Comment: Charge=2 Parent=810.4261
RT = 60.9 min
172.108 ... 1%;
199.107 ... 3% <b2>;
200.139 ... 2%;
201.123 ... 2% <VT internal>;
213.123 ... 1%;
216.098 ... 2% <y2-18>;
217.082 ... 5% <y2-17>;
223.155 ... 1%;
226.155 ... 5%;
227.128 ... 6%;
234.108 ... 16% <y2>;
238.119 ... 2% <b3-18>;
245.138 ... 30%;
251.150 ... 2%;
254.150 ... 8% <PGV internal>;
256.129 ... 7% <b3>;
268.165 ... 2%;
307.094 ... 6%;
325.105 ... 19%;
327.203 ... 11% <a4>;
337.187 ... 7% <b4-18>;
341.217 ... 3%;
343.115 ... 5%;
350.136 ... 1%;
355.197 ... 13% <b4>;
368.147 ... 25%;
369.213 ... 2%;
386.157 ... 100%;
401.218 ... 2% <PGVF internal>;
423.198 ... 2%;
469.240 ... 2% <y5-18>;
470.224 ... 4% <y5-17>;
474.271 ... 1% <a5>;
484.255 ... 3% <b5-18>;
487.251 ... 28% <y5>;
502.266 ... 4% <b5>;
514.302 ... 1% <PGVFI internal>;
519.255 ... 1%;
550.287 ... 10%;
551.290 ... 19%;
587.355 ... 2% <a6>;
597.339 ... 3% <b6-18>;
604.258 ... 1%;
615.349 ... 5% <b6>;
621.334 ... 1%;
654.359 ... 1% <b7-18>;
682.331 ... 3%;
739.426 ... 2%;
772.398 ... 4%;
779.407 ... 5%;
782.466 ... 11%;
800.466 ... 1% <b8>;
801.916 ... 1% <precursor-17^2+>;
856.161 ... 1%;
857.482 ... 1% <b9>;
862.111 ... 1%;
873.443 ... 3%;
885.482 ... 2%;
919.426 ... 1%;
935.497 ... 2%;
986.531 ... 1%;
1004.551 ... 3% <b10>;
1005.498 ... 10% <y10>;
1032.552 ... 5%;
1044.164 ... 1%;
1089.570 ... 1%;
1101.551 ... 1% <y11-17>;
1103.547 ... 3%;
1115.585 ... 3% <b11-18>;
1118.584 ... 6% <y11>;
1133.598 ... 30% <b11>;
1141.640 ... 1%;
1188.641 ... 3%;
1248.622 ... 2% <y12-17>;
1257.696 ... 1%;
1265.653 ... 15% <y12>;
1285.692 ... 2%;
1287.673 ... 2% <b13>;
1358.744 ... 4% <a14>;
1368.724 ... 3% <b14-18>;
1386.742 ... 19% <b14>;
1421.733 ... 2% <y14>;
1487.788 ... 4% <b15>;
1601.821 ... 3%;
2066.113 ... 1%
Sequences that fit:
- TPGVFIGKGFEPGVTN	99%
PTMs: none
Elemental formula: C75H114N18O22
Calculated monoisotopic mass: 1618.8355 Da
Precursor error: +1.3 ppm
Intensity explained: 44%
Cleavages seen: 12 of 15
Protein's organism: Homo sapiens
Observed mass: 1618.838 Da
Order taken from the database: T1-P2, G7-K8, P12-G13

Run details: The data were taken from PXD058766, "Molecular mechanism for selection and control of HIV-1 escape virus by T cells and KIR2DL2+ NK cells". The study's record names Homo sapiens and Human immunodeficiency virus 1. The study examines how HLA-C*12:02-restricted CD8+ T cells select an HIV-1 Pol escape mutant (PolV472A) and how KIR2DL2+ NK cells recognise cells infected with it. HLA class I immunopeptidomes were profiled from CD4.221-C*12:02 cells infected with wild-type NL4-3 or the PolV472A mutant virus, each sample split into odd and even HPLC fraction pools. Sample conditions: strain: CD4.221-C*12:02; material: B lymphoblastoid cells; treatment: HIV-1 NL4-3 PolV472A infection; genotype: virus Pol V472A mutant; time: 3 days post infection; extract: HLA class I peptides (W6/32 immunoprecipitation); fraction: even fraction pool. Enzyme: none (no digestion step). Recorded on Q Exactive HF.